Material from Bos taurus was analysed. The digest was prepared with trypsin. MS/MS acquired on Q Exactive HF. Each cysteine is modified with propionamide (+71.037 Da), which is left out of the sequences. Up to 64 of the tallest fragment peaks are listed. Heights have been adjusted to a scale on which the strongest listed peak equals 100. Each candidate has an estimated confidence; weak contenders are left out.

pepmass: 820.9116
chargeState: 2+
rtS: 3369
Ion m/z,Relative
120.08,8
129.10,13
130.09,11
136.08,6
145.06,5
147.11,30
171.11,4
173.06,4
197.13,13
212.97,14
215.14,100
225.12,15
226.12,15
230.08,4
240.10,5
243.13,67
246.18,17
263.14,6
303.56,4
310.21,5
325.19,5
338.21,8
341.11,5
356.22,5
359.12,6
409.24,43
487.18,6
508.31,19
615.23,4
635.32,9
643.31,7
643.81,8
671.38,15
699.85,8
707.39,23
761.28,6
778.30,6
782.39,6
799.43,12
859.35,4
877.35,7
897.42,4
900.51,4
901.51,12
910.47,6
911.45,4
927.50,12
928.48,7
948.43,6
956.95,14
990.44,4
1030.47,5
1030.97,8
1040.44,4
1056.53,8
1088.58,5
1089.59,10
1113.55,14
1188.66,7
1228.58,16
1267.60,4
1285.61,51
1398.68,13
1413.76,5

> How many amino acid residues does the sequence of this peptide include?
14 residues in total.

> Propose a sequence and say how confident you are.
EIIGN(+0.98)GEQQYVYVK
Confidence: high, 99%
Not ruled out: none

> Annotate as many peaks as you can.
y1 = 147.11, y2 = 246.18, y3 = 409.24, y4 = 508.31, y5 = 671.38, y6 = 799.43, y7 = 927.50, y8 = 1056.53, y9 = 1113.55, y10 = 1228.58, y11 = 1285.61, y11(2+) = 643.31, y12 = 1398.68, y12(2+) = 699.85, b2 = 243.13, b3 = 356.22, y1-18 = 129.10, y1-17 = 130.09, y7-17 = 910.47, y11-18 = 1267.60, b2-18 = 225.12, b3-18 = 338.21, a2 = 215.14, int(GN(+0.98)-28) = 145.06, int(IG) = 171.11, int(GN(+0.98)) = 173.06, int(GN(+0.98)G) = 230.08, int(YV) = 263.14, int(GN(+0.98)GE) = 359.12, immonium Y = 136.08, y11(2+) iso1 = 643.81

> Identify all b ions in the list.
b2 and b3.

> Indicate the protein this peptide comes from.
Endoribonuclease LACTB2 (LACTB2, Q1LZ83), residues 112 to 125.